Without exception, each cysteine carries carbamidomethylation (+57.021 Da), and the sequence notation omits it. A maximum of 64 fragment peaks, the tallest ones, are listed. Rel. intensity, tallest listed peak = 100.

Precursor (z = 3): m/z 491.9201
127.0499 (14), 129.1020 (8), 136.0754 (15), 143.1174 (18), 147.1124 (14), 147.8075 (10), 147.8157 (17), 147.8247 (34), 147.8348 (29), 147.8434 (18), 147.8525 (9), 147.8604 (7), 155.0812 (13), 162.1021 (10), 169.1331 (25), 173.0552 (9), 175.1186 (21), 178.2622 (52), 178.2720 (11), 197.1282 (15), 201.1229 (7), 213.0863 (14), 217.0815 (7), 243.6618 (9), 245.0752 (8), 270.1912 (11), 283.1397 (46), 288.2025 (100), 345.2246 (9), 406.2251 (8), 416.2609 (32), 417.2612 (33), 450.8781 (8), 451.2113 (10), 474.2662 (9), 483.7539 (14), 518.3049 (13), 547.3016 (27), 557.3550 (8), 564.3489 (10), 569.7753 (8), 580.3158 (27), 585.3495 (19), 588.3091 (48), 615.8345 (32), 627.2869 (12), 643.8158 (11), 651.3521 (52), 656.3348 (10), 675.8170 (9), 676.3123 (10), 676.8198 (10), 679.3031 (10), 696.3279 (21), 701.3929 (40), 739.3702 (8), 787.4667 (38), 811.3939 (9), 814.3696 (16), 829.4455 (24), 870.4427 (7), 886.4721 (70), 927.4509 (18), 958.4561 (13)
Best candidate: GDAAVRDELMAAVR (confidence 99%)
Modified residues: none
Elemental formula: C60H104N20O21S
Error: -1.4 ppm
Share of listed intensity explained: 19%
Cleavages seen: 8 of 13
Order not fixed by the main ion series: G1-D2, V5-E8, A12-V13
Marked peaks:
127.0499 14 unassigned
129.1020 8 unassigned
136.0754 15 unassigned
143.1174 18 unassigned
147.1124 14 unassigned
147.8075 10 unassigned
147.8157 17 unassigned
147.8247 34 unassigned
147.8348 29 unassigned
147.8434 18 unassigned
147.8525 9 unassigned
147.8604 7 unassigned
155.0812 13 unassigned
162.1021 10 unassigned
169.1331 25 unassigned
173.0552 9 b2
175.1186 21 y1
178.2622 52 unassigned
178.2720 11 unassigned
197.1282 15 unassigned
201.1229 7 unassigned
213.0863 14 unassigned
217.0815 7 unassigned
243.6618 9 unassigned
245.0752 8 unassigned
270.1912 11 unassigned
283.1397 46 unassigned
288.2025 100 unassigned
345.2246 9 y3
406.2251 8 unassigned
416.2609 32 y4
417.2612 33 unassigned
450.8781 8 unassigned
451.2113 10 unassigned
474.2662 9 unassigned
483.7539 14 unassigned
518.3049 13 unassigned
547.3016 27 y5
557.3550 8 unassigned
564.3489 10 unassigned
569.7753 8 unassigned
580.3158 27 y10++
585.3495 19 unassigned
588.3091 48 unassigned
615.8345 32 y11++
627.2869 12 unassigned
643.8158 11 unassigned
651.3521 52 y12++
656.3348 10 unassigned
675.8170 9 unassigned
676.3123 10 unassigned
676.8198 10 unassigned
679.3031 10 unassigned
696.3279 21 unassigned
701.3929 40 unassigned
739.3702 8 unassigned
787.4667 38 unassigned
811.3939 9 unassigned
814.3696 16 b8
829.4455 24 unassigned
870.4427 7 unassigned
886.4721 70 unassigned
927.4509 18 b9
958.4561 13 unassigned

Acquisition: Experimental condition: organism: Papio (baboon). Peptides were produced with trypsin as the protease. Instrument and fragmentation method: Orbitrap Fusion Lumos, HCD.